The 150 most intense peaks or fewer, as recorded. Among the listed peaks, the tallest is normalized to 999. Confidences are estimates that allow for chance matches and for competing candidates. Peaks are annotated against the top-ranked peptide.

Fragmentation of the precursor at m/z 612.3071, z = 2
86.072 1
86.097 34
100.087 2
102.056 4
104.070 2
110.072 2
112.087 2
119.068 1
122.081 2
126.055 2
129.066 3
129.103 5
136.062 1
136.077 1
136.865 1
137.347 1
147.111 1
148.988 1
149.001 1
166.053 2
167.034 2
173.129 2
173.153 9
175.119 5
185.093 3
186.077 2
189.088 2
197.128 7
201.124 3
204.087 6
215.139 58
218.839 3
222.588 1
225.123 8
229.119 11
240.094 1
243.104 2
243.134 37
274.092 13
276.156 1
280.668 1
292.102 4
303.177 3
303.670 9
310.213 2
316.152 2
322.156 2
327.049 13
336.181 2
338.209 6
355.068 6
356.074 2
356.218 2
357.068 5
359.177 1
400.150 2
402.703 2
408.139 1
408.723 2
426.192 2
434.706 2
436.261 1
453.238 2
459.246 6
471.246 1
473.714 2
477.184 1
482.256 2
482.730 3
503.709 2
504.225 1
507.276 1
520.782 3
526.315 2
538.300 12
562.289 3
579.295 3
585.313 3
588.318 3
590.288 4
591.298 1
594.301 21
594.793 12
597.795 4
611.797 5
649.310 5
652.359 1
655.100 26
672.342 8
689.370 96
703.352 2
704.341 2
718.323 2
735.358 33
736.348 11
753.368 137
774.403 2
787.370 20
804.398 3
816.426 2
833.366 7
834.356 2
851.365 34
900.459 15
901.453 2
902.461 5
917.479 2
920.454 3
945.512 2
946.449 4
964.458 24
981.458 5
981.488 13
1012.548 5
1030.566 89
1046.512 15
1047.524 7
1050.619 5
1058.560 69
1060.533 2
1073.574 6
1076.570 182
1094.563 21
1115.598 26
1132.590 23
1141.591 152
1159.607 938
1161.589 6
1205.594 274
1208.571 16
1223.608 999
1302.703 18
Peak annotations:
86.10  imm. L/I
102.06  a1
112.09  imm. R-NH3
166.05  y1
215.14  a2
225.12  b2-H2O
243.13  b2
322.16  y2
338.21  b3-H2O
356.22  b3
402.70  y7-CH4SO++
426.19  y7-NH3++
434.71  y7++
453.24  b4-H2O
471.25  b4
482.73  y8-NH3++
520.78  b9-H2O++
649.31  y5-NH3
689.37  y6-CH4SO
735.36  y6-H2O
736.35  y6-NH3
753.37  y6
804.40  y7-CH4SO
851.37  y7-NH3
902.46  b8
917.48  y8-CH4SO
964.46  y8-NH3
981.49  y8
1030.57  a9
1058.56  b9
1094.56  y9
1223.61  prec
Possible identities:
1. EIIDSSTRRM[+15.9949] | 90%
Formula: C48H86N16O19S; Calculated mass: 1222.5976 Da; Bond coverage: 6 of 9; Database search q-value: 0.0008; Taxon: Homo sapiens; Residues the ladder does not order: S5-R8

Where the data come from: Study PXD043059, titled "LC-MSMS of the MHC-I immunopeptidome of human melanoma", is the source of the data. organism=Homo sapiens. Sample details: extract: MHC class I immunoprecipitated peptides. A protease was not used on the sample before the peptides were measured. What were the spectra measured on? orbitrap.